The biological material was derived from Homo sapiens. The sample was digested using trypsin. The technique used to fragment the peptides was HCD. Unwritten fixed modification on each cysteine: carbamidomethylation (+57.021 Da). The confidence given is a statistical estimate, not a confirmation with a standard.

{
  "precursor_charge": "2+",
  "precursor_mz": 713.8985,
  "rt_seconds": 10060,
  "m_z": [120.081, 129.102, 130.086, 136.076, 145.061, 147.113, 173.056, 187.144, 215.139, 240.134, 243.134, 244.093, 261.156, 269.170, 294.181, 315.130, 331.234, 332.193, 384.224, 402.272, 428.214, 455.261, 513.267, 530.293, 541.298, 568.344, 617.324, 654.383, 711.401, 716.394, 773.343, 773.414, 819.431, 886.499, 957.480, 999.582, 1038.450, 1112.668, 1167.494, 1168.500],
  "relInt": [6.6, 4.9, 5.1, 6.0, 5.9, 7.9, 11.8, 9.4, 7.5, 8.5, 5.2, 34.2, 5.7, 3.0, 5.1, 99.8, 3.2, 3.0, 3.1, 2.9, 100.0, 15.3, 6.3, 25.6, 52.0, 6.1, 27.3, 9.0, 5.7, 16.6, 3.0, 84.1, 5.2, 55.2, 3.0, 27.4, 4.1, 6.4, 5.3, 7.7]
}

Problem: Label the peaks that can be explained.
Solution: y1 +K 147.113, y2 +N 261.156, y3 +A 332.193, y5 +PT 530.293, y6 +S 617.324, y7 +V 716.394, y8 +G 773.414, y9 +L 886.499, y10 +I 999.582, y11 +L 1112.668, b1 +(carb)-E 173.056, b2 +A 244.093, b3 +A 315.130, b4 +L 428.214, b5 +I 541.298, b6 +L 654.383, b7 +G 711.401, y1-H2O 129.102, y1-NH3 130.086, y5-NH3 513.267, a1 145.061

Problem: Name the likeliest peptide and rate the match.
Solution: (carb)-EAALILGVSPTANK
Probability: 0.99

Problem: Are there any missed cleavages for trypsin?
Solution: Zero.

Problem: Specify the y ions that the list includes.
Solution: y1, y2, y3, y5, y6, y7, y8, y9, y10 and y11.

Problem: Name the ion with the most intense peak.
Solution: m/z 428.214 = b4; the first 4 residues (EAAL), charge 1+.

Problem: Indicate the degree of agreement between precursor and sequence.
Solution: With a calculated m/z of 713.8986, the error comes to -0.2 ppm.